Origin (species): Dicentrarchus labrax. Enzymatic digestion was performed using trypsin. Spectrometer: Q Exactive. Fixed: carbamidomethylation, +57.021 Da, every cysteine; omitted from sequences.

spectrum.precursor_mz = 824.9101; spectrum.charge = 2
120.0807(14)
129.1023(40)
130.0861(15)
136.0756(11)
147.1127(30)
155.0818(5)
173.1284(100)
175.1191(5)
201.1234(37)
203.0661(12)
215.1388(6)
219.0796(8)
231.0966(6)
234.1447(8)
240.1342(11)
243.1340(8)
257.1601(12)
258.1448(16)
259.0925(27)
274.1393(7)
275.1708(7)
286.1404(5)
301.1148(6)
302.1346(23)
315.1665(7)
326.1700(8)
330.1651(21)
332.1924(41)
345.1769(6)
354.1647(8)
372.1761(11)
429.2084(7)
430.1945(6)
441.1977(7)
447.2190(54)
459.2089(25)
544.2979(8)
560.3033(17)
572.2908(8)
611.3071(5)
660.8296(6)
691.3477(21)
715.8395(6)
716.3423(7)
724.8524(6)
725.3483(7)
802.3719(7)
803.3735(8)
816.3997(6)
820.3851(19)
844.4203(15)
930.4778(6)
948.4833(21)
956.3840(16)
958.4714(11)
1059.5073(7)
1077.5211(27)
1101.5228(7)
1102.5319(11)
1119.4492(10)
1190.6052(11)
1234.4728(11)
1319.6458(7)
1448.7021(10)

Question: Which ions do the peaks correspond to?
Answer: {"173.13": "a2", "447.22": "y4", "332.19": "y3", "129.10": "y1-H2O", "201.12": "b2", "147.11": "y1", "259.09": "EE internal", "1077.52": "y9", "459.21": "b4", "330.17": "b3", "691.35": "y6", "948.48": "y8", "820.39": "y7", "560.30": "y5", "258.14": "y2-NH3", "130.09": "y1-NH3", "257.16": "y2-H2O", "372.18": "IEE internal", "958.47": "b8", "1190.61": "y10", "1448.70": "y12", "354.16": "IEE-H2O internal", "544.30": "a5", "243.13": "IE internal", "572.29": "b5", "1059.51": "y9-H2O", "725.35": "y12++ M+1", "441.20": "b4-H2O", "429.21": "y4-H2O", "315.17": "y3-NH3", "802.37": "y7-H2O", "716.34": "y12-NH3++", "275.17": "y2", "1319.65": "y11", "301.11": "N(+0.98)GQ internal", "715.84": "y12-H2O++", "816.40": "precursor-NH3++", "215.14": "IE-CO internal", "430.19": "y4-NH3", "231.10": "EE-CO internal", "930.48": "y8-H2O", "724.85": "y12++", "286.14": "LN(+0.98)G internal"}

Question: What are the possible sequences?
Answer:
- SIEELEKEMLN(+0.98)GQK: confident, 99%

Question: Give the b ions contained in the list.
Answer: b2, b3, b4, b5 and b8.

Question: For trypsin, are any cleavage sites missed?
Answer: Missed sites: 1, after K7.

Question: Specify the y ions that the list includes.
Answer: y1, y2, y3, y4, y5, y6, y7, y8, y9, y10, y11 and y12.